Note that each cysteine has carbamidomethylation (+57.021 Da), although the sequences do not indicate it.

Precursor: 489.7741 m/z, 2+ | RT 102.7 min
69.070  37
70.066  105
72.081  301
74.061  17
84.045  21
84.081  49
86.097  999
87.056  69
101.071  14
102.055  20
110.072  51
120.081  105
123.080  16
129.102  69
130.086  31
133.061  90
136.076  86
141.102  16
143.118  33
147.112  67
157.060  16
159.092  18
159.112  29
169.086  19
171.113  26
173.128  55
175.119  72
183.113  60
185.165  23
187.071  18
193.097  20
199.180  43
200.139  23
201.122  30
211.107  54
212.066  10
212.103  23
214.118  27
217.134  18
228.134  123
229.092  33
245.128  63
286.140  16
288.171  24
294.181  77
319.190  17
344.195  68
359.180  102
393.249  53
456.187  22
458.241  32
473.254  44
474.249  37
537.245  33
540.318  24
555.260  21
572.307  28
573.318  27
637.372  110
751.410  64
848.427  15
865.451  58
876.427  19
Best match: INNPFVFK (high)
Modified residues: none
Mass error: +0.2 ppm
Bonds covered: 7 of 7
Measured neutral mass: 977.534 Da
Order not fixed by the main ion series: none
Peak annotations: y1 at 147.112 | y2 at 294.181 | y3 at 393.249 | y4 at 540.318 | y5 at 637.372 | y5++ at 319.190 | y6 at 751.410 | y7 at 865.451 | b2 at 228.134 | y1-H2O at 129.102 | y1-NH3 at 130.086 | y7-NH3 at 848.427 | b2-NH3 at 211.107 | a2 at 200.139 | NP internal at 212.103 | PF-CO internal at 217.134 | NN internal at 229.092 | PF internal at 245.128 | PFV internal at 344.195 | NPFV internal at 458.241 | immonium P at 70.066 | immonium V at 72.081 | immonium K-NH3 at 84.081 | immonium L/I at 86.097 | immonium N at 87.056 | immonium F at 120.081

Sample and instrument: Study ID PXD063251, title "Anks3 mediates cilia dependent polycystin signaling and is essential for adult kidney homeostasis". The sample material stems from Mus musculus. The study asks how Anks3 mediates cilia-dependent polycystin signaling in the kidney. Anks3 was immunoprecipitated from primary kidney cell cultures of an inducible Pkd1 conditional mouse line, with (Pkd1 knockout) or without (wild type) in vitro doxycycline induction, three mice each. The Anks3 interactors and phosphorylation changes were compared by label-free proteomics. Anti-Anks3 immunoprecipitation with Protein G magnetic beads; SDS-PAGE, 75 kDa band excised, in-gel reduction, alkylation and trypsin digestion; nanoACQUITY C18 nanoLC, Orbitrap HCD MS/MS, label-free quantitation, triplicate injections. Conditions of this sample: strain: Pkd1 flox/flox; Pax8rtTA; TetOCre; material: primary kidney cell culture; extract: anti-Anks3 immunoprecipitate, 75 kDa gel band. Proteins were cut into peptides with trypsin. Instrument: Q Exactive Plus.